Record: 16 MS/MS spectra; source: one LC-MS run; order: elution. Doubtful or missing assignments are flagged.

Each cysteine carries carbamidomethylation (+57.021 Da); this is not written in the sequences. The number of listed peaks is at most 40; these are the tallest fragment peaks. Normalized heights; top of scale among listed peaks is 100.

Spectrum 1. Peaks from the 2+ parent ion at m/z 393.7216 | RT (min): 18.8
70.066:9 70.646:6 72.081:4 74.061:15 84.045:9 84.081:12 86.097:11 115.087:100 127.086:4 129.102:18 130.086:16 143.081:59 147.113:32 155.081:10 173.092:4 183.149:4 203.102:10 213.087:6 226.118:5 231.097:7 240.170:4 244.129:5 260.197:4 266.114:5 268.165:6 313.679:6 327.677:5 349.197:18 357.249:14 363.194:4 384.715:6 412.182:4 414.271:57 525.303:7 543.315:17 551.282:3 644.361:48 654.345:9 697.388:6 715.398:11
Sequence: AATEGPLK 0.99
Residues whose order the peaks leave open: none
Fragment ions:
y1+ 147.113
y2+ 260.197
y3+ 357.249
y4+ 414.271
y5+ 543.315
y6+ 644.361
y7+ 715.398
b2+ 143.081
b3+ 244.129
y1-H2O+ 129.102
y1-NH3+ 130.086
y5-H2O+ 525.303
y6-H2O++ 313.679
y7-H2O+ 697.388
y7-H2O++ 349.197
b3-H2O+ 226.118
b5-H2O+ 412.182
a2+ 115.087
precursor-H2O++ 384.715
internal GP-CO 127.086
internal GP 155.081
internal AT 173.092
internal TE-CO 203.102
internal TE-H2O 213.087
internal TE 231.097
internal GPL 268.165
imm P 70.066
imm T 74.061
imm E-H2O 84.045
imm K-NH3 84.081
imm L/I 86.097

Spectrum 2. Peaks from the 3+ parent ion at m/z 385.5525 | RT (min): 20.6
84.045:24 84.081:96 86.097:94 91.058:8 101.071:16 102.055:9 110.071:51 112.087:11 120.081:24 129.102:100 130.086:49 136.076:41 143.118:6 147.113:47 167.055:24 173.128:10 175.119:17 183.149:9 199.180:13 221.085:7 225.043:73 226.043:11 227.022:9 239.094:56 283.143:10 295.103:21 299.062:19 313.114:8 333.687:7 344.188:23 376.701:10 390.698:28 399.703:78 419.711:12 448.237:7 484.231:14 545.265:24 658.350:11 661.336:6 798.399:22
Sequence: HARFASQPLK 0.50
Fragment ions:
y1+ 147.113
b7+ 798.399
b7++ 399.703
b8++ 448.237
y1-H2O+ 129.102
y1-NH3+ 130.086
b7-H2O++ 390.698
imm Q-NH3 84.045
imm K-NH3 84.081
imm L/I 86.097
imm Q 101.071
imm H 110.071
imm R-NH3 112.087
imm F 120.081

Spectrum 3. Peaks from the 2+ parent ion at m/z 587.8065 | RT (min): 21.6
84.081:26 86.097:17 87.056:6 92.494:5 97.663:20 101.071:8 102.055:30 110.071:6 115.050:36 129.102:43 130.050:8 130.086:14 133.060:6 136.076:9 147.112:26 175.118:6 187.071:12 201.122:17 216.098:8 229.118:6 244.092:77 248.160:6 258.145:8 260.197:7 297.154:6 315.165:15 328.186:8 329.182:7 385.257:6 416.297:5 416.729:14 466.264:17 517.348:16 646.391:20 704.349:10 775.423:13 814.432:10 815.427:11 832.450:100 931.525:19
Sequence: GGEVGEETRLK 0.99
Residues whose order the peaks leave open: none
Fragment ions:
y1+ 147.112
y2+ 260.197
y3+ 416.297
y4+ 517.348
y5+ 646.391
y6+ 775.423
y7+ 832.450
y7++ 416.729
y8+ 931.525
y8++ 466.264
b2+ 115.050
b3+ 244.092
y1-H2O+ 129.102
y1-NH3+ 130.086
y7-H2O+ 814.432
y7-NH3+ 815.427
a2+ 87.056
a3+ 216.098
internal GE 187.071
internal EV-CO 201.122
internal EV 229.118
imm K-NH3 84.081
imm L/I 86.097
imm E 102.055

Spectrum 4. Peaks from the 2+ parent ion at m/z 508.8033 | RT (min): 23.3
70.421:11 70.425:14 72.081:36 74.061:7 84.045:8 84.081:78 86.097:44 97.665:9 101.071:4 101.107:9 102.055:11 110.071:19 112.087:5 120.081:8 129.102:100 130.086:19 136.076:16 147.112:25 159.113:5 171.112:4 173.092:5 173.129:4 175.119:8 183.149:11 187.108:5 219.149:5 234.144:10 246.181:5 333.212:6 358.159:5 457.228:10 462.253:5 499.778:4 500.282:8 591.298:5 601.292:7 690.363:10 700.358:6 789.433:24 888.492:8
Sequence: KVVVEEVSK 0.99
Residues whose order the peaks leave open: none
Fragment ions:
y1+ 147.112
y2+ 234.144
y3+ 333.212
y4+ 462.253
y5+ 591.298
y6+ 690.363
y7+ 789.433
y8+ 888.492
y1-H2O+ 129.102
y1-NH3+ 130.086
a1+ 101.107
internal VEE 358.159
internal VVEE 457.228
imm V 72.081
imm E-H2O 84.045
imm K-NH3 84.081
imm E 102.055

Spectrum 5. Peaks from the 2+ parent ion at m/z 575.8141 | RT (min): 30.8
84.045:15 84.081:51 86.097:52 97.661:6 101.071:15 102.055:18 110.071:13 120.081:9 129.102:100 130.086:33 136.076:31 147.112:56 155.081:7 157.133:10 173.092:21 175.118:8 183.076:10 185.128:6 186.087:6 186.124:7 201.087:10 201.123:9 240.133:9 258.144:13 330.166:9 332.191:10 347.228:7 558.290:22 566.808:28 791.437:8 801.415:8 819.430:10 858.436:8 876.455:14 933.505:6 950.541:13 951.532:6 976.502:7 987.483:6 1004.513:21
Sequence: EASYRVLGQK 0.80
Fragment ions:
y1+ 147.112
y3+ 332.191
y8+ 950.541
b2+ 201.087
b7+ 819.430
b8+ 876.455
b9+ 1004.513
y1-H2O+ 129.102
y1-NH3+ 130.086
y2-NH3+ 258.144
y8-NH3+ 933.505
b2-H2O+ 183.076
b8-H2O+ 858.436
b9-NH3+ 987.483
a1+ 102.055
a2+ 173.092
a7+ 791.437
precursor-H2O++ 566.808
internal GQ 186.087
imm E-H2O 84.045
imm K-NH3 84.081
imm L/I 86.097
imm Q 101.071
imm Y 136.076

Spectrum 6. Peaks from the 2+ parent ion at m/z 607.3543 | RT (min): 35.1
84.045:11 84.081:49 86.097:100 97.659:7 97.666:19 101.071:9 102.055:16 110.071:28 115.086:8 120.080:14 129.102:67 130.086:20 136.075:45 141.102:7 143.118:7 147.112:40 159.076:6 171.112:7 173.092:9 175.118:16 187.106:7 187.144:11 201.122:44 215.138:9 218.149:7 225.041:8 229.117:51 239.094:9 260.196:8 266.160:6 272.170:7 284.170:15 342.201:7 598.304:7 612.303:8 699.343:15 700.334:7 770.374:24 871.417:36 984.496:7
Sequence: unknown

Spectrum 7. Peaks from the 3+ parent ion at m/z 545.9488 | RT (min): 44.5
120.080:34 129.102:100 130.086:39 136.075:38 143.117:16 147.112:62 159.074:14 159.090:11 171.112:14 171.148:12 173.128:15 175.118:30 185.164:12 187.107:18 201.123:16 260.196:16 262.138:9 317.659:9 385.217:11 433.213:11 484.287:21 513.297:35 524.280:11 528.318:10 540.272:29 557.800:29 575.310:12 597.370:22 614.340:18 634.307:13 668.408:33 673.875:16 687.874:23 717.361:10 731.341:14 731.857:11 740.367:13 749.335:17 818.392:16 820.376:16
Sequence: RAQYERAWGTIER 0.50
Fragment ions:
y1+ 175.118
y5+ 575.310
y12++ 740.367
y12-NH3++ 731.857
precursor-NH3+++ 540.272
imm Y 136.075
imm W 159.090

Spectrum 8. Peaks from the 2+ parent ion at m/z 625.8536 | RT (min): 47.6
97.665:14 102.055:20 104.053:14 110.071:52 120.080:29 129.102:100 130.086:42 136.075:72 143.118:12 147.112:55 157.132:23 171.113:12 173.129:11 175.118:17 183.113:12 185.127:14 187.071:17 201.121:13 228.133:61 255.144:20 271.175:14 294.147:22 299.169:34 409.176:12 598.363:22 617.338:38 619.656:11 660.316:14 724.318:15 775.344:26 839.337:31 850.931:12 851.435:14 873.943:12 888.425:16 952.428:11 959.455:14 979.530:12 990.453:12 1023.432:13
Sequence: RAVVYQVYPR 0.40
Fragment ions:
y1+ 175.118
b8+ 979.530
y2-NH3+ 255.144
precursor-NH3++ 617.338
imm Y 136.075

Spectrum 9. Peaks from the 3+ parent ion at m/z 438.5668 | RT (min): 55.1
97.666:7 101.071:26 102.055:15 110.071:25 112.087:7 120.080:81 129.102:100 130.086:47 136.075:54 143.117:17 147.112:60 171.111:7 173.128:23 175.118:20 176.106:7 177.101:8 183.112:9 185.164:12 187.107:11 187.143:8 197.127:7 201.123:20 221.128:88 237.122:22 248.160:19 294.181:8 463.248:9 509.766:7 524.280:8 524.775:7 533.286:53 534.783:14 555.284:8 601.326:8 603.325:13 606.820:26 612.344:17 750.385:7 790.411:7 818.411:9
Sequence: TFFRGLESQTK 0.90
Residues whose order the peaks leave open: F3-E7, S8-Q9
Fragment ions:
y1+ 147.112
y2+ 248.160
y4+ 463.248
y9++ 533.286
y10++ 606.820
y1-H2O+ 129.102
y1-NH3+ 130.086
y9-H2O++ 524.280
a2+ 221.128
internal GL-CO 143.117
internal GL 171.111
imm Q 101.071
imm E 102.055
imm R-NH3 112.087
imm F 120.080

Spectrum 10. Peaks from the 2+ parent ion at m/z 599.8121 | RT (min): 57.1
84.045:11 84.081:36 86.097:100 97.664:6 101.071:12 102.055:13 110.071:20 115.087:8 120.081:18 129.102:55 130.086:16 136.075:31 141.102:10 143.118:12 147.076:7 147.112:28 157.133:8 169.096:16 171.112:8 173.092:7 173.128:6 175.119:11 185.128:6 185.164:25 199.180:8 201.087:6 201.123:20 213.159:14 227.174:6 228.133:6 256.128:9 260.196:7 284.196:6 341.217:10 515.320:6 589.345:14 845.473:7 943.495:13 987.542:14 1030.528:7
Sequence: PASPEQPIFGR 0.55
Fragment ions:
y1+ 175.119
y5+ 589.345
y8+ 943.495
y9+ 1030.528
b2+ 169.096
b3+ 256.128
a2+ 141.102
a3+ 228.133
imm E-H2O 84.045
imm L/I 86.097
imm Q 101.071
imm E 102.055
imm F 120.081

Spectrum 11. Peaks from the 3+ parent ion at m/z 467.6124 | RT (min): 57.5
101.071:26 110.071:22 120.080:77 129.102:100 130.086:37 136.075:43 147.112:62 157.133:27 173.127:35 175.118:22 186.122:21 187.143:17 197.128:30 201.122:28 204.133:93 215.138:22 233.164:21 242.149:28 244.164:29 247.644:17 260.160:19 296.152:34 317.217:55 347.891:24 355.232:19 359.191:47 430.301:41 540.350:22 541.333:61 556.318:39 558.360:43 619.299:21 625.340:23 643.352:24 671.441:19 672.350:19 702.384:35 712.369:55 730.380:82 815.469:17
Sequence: LARSAGSSIQLLGK 0.99
Residues whose order the peaks leave open: L1-G6
Fragment ions:
y1+ 147.112
y2+ 204.133
y3+ 317.217
y4+ 430.301
y5+ 558.360
y6+ 671.441
b6+ 556.318
b7+ 643.352
b8+ 730.380
y1-H2O+ 129.102
y1-NH3+ 130.086
y2-H2O+ 186.122
y5-NH3+ 541.333
b7-H2O+ 625.340
b8-H2O+ 712.369
a2+ 157.133
a8+ 702.384
internal SI-CO 173.127
internal SI 201.122
internal IQ 242.149
internal IQL 355.232
imm Q 101.071

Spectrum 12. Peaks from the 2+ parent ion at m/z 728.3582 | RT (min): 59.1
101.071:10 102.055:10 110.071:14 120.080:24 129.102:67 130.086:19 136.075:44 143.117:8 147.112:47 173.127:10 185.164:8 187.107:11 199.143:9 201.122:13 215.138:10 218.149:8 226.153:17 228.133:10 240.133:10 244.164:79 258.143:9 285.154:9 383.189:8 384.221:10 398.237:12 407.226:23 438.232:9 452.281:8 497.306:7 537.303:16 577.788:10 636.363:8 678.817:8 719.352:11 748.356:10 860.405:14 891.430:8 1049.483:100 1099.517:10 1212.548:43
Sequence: VSDFLRSEDYPK 0.95
Residues whose order the peaks leave open: F4-D9
Fragment ions:
y1+ 147.112
y2+ 244.164
y3+ 407.226
y9++ 577.788
y11++ 678.817
b2+ 187.107
b9+ 1049.483
b10+ 1212.548
y1-H2O+ 129.102
y1-NH3+ 130.086
y2-H2O+ 226.153
precursor-H2O++ 719.352
imm E 102.055
imm F 120.080
imm Y 136.075

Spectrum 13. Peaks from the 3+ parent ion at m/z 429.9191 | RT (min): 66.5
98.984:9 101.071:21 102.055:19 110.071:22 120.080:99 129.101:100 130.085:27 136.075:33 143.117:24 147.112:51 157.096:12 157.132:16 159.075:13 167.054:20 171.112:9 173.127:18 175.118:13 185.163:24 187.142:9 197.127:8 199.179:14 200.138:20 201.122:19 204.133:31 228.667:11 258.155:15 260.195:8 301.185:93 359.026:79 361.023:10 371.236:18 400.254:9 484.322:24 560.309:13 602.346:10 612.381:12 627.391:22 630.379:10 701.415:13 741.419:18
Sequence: TRIIQEFVPGK 0.99
Residues whose order the peaks leave open: T1-R2
Fragment ions:
y1+ 147.112
y2+ 204.133
y3+ 301.185
y4+ 400.254
b2+ 258.155
b3+ 371.236
b4+ 484.322
b5+ 612.381
b6+ 741.419
y1-H2O+ 129.101
y1-NH3+ 130.085
imm Q 101.071
imm E 102.055
imm F 120.080

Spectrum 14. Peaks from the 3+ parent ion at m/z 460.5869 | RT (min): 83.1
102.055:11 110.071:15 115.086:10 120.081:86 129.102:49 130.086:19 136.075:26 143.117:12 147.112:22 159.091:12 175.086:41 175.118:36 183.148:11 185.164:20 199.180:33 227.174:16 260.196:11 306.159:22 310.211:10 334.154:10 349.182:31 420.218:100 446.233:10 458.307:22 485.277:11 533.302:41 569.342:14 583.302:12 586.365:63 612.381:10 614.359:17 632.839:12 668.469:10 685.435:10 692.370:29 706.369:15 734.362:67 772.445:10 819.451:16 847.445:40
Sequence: VFRAMELIASSR 0.90
Residues whose order the peaks leave open: V1-E6
Fragment ions:
y1+ 175.118
y3+ 349.182
y4+ 420.218
y5+ 533.302
b6+ 734.362
b7+ 847.445
a6+ 706.369
a7+ 819.451
imm E 102.055
imm F 120.081

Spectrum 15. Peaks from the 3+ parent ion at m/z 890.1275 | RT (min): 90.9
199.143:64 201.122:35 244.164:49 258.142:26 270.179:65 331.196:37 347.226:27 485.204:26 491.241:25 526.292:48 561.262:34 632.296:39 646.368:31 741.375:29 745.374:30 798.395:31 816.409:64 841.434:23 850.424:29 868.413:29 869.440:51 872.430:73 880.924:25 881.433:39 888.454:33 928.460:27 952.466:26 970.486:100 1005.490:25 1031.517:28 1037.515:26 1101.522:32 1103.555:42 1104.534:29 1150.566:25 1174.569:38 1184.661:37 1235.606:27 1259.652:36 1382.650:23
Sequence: RAEEIQAATPNSILASQFTNPANPK 0.90
Residues whose order the peaks leave open: R1-A7, P10-L14, S16-Q17, T19-N20, P21-N23, P24-K25
Fragment ions:
y2+ 244.164
y5+ 526.292
y7+ 741.375
y8+ 888.454
y10+ 1103.555
y11+ 1174.569
b7+ 798.395
b8+ 869.440
b9+ 970.486
y16-NH3++ 841.434
b9-H2O+ 952.466

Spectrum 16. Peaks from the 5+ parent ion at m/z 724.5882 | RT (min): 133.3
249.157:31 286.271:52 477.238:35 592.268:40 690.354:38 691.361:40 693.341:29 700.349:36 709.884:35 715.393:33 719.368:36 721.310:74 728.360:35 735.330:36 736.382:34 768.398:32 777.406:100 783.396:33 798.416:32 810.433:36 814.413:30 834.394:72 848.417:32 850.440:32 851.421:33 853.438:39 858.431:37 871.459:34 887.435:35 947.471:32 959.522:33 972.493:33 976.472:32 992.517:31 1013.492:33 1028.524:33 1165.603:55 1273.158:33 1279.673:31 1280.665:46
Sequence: no peptide assigned

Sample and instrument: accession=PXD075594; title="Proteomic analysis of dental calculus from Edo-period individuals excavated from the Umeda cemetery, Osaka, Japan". Conditions of this sample: organism: Homo sapiens; material: dental calculus (archaeological). Proteolysis: trypsin. Mass spectrometer: Q Exactive Plus. Fragmentation method: HCD.